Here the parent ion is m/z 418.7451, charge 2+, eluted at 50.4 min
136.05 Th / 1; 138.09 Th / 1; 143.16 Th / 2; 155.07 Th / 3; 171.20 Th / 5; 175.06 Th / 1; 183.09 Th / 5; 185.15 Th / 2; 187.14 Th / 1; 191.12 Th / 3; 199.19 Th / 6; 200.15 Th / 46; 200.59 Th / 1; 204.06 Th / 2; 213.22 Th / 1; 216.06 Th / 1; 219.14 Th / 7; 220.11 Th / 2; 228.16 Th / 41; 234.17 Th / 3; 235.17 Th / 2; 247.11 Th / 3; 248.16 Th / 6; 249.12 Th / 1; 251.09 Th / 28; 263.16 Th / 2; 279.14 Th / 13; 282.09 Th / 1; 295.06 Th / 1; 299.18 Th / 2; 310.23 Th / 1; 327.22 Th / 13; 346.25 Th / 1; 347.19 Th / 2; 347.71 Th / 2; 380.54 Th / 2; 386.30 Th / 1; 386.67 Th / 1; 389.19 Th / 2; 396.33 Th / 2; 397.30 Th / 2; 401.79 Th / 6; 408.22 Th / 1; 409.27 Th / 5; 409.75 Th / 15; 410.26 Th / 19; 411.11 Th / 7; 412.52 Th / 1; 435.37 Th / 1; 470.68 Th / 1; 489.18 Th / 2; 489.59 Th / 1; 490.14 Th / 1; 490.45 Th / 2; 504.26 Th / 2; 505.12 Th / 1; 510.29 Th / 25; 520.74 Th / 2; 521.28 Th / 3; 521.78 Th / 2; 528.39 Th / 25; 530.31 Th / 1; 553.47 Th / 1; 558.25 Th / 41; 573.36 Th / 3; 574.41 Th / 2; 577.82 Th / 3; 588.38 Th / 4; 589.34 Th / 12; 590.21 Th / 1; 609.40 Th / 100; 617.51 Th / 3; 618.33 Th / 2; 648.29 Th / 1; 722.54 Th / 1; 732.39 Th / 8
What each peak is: a2 (200.15), b2 (228.16), y2 (234.17), b3 (327.22), precursor-H2O^2+ (409.75), y4 (510.29), y5 (609.40)
Putative peptide: NLVYLSK
Probability correct: 0.99
Also possible: none close
PTMs: none; Monoisotopic mass: 835.4804 Da; Error: -5.6 ppm; Cleavages seen: 3 of 6; From protein: UDP-glucose 6-dehydrogenase (AB1Y20_010928, A0AB34IPW3); Location: 302-308; Species: Prymnesium parvum

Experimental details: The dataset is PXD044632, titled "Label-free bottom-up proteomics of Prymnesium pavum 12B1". organism=Prymnesium parvum. Recorded for this sample: strain: 12B1; material: lyophilized cell pellet; extract: tryptic peptides (urea/SDS lysate). For digestion, trypsin was used. Setup: Orbitrap Fusion, CID. Low-resolution MS/MS; allow 0.5 m/z on fragment masses.